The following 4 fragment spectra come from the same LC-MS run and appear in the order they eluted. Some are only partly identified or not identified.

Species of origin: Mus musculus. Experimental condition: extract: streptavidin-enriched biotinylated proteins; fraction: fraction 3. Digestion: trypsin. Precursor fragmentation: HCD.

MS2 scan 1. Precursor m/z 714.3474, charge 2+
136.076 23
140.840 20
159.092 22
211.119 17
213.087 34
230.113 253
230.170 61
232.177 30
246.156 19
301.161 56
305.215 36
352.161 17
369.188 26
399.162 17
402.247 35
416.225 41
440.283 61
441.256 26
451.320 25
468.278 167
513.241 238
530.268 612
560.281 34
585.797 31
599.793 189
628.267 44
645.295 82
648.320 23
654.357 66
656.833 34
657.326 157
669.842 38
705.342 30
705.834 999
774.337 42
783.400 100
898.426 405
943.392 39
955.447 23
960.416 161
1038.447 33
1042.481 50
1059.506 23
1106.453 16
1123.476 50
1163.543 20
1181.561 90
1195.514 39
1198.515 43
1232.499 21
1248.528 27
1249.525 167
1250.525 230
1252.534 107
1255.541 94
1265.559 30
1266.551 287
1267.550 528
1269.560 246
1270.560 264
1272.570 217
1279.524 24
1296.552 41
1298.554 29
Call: [TMTpro]-YWEDGSRPN (0.99)
From protein: Ganglioside-induced differentiation-associated protein 1-like 1 (Gdap1l1, Q8VE33)
Taxon: Mus musculus
Explained peaks: 136.08 imm Y, 159.09 imm W, 213.09 y2-17, 230.11 y2, 301.16 int. GSR, 305.22 tag ion, 369.19 y3-17, 440.28 a1, 468.28 b1, 513.24 y5-17, 530.27 y5, 599.79 b7^2+, 628.27 y6-17, 645.30 y6, 648.32 b8^2+, 654.36 b2, 705.34 prec-18^2+, 705.83 prec-17^2+, 774.34 y7, 783.40 b3, 898.43 b4, 943.39 y8-17, 955.45 b5, 960.42 y8, 1042.48 b6, 1181.56 b7-17

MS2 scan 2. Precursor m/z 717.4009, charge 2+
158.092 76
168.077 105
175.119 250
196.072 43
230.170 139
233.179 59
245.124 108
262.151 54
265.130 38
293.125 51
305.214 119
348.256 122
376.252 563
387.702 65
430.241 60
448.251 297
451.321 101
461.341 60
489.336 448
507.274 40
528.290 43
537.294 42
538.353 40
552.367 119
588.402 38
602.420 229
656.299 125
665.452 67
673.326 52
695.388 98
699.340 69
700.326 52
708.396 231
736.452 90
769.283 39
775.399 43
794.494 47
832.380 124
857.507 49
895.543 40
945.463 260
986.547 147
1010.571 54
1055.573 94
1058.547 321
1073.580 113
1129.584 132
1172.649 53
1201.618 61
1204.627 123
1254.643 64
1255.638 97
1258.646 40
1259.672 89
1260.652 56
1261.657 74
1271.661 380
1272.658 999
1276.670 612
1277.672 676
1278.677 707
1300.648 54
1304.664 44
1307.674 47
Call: [TMTpro]-AIIDGT[Dehydrated]ESVSR (0.65) / [TMTpro]-AIIDGTE[Dehydrated]SVSR (0.20) / another sequence or form (0.15)
From protein: Receptor-type tyrosine-protein phosphatase zeta (Ptprz1, B9EKR1)
Taxon: Mus musculus
Explained peaks (best match): 158.09 y1-17, 175.12 y1, 245.12 y2-17, 262.15 y2, 305.21 tag ion, 348.26 a1, 376.25 b1, 430.24 y4-18, 448.25 y4, 461.34 a2, 489.34 b2, 602.42 b3, 699.34 y7-18, 700.33 y7-17, 708.40 prec-18^2+, 832.38 y8, 857.51 b6, 945.46 y9, 986.55 b7, 1055.57 b8-18, 1058.55 y10, 1073.58 b8, 1172.65 b9, 1259.67 b10

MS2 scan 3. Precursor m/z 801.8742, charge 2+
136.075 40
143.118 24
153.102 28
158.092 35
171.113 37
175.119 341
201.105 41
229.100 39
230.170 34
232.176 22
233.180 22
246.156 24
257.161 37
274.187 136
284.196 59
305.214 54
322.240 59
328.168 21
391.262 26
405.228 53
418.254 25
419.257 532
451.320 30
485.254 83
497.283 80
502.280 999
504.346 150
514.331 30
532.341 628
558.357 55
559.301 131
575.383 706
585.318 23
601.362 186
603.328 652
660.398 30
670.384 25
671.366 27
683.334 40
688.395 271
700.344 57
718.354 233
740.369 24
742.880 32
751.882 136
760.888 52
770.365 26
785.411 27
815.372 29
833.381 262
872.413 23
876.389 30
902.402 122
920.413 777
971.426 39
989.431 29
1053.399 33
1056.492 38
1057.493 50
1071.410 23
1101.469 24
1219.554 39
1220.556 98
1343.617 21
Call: [TMTpro]-NLC[Trioxidation]SDDTPMVR (0.90)
From protein: Serine/threonine-protein phosphatase 2A 65 kDa regulatory subunit A alpha isoform (Ppp2r1a, Q76MZ3)
Taxon: Mus musculus
Explained peaks: 158.09 y1-17, 175.12 y1, 201.11 int. PM-28, 229.10 int. PM, 257.16 y2-17, 274.19 y2, 305.21 tag ion, 328.17 int. PMV, 391.26 a1, 405.23 y3, 419.26 b1, 485.25 y4-17, 502.28 y4, 504.35 a2, 514.33 b2-18, 532.34 b2, 585.32 y5-18, 603.33 y5, 683.33 b3, 700.34 y6-18, 718.35 y6, 770.37 b4, 815.37 y7-18, 833.38 y7, 902.40 y8-18, 920.41 y8, 1053.40 y9-18, 1071.41 y9, 1101.47 b7

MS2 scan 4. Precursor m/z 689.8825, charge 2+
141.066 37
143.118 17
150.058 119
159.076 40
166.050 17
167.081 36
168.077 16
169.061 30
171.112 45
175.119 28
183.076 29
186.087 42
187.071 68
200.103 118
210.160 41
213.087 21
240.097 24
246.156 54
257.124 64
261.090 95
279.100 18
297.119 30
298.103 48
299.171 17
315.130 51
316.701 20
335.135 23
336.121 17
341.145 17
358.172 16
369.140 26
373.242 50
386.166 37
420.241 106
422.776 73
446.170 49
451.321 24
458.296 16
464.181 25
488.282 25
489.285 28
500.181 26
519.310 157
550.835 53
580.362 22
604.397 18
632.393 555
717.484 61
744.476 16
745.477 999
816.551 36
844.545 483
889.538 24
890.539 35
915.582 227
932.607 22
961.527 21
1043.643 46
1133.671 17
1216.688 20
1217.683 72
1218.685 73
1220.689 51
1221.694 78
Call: [TMTpro]-DVLLVAQGEM (0.99)
From protein: Cytoplasmic dynein 1 heavy chain 1 (Dync1h1, Q9JHU4)
Taxon: Mus musculus
Explained peaks: 143.12 int. VA-28, 150.06 y1, 159.08 int. GE-28, 169.06 int. GE-18, 171.11 int. VA, 186.09 int. QG, 187.07 int. GE, 200.10 int. AQ, 257.12 int. AQG, 261.09 y2-18, 279.10 y2, 297.12 int. QGE-18, 299.17 int. VAQ, 315.13 int. QGE, 336.12 y3, 386.17 int. AQGE, 420.24 b1, 446.17 y4-18, 464.18 y4, 519.31 b2, 604.40 a3, 632.39 b3, 717.48 a4, 745.48 b4, 816.55 a5, 844.55 b5, 915.58 b6, 1043.64 b7